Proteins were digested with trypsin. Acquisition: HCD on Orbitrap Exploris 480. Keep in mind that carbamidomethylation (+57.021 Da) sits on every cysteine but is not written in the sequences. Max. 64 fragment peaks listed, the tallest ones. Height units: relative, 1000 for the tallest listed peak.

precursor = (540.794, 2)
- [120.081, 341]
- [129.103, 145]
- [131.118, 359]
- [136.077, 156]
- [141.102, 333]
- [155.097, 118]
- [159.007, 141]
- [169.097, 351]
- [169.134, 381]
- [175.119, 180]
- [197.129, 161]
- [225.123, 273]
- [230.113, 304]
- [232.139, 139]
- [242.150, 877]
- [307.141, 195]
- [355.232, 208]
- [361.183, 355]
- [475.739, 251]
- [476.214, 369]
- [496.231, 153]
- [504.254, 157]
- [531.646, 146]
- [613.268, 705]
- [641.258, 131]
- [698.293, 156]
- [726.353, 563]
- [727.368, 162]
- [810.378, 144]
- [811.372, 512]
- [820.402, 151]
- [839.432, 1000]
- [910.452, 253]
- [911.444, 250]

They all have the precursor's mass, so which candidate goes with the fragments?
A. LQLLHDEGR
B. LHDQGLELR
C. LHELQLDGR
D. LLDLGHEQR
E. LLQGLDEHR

A
The number of matched b and y ions is 10 for A, 1 for B, 2 for C, 1 for D and 3 for E.

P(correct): 0.99
Peak labels: {"839.432": "y7", "242.150": "b2", "613.268": "y5", "726.353": "y6", "476.214": "y4", "361.183": "y3", "225.123": "b2-NH3", "475.739": "y8-NH3^2", "355.232": "b3", "307.141": "y5^2", "175.119": "y1", "232.139": "y2"}